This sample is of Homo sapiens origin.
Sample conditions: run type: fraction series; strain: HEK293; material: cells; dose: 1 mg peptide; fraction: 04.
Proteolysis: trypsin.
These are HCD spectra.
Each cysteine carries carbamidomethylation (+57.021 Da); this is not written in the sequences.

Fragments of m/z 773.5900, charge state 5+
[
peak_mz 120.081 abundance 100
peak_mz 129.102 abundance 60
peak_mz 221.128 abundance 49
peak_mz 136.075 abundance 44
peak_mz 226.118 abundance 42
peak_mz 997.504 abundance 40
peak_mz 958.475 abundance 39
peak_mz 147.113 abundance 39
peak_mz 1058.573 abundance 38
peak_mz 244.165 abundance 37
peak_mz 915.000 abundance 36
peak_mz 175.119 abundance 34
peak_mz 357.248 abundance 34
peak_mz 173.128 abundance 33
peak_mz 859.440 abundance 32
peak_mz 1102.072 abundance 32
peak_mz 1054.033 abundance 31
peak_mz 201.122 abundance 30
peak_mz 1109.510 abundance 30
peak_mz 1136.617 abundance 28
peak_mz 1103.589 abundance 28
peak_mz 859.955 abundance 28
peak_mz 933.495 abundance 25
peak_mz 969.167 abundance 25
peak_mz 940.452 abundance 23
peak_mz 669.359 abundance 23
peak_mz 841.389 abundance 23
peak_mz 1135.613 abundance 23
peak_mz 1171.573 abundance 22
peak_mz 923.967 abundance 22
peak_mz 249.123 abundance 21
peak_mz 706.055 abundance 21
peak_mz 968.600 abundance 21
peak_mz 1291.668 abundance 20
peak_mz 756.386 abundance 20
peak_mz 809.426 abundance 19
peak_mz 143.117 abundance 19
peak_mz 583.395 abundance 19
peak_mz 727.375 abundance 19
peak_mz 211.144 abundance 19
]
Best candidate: HYNLETTVPQVN[Deamidated]NFVIFEGFFAHQHRPPAPSLR
ID confidence: doubtful, 35%
Close rivals: HYNLETTVPQVNN[Deamidated]FVIFEGFFAHQHRPPAPSLR - doubtful, 30%; HYNLETTVPQ[Deamidated]VNNFVIFEGFFAHQHRPPAPSLR - doubtful, 15%; HYNLETTVPQVNNFVIFEGFFAHQHRPPAPSLR with an M+1 precursor - doubtful, 5%
Organism: Homo sapiens
Peak annotations (best match): [(120.081, "imm(F)"), (136.075, "imm(Y)"), (175.119, "y1"), (841.389, "b7-H2O"), (859.440, "y15²⁺"), (923.967, "y16²⁺"), (940.452, "b8-H2O"), (958.475, "b8"), (997.504, "y17²⁺"), (1054.033, "y18²⁺"), (1103.589, "y19²⁺"), (1291.668, "y22²⁺")]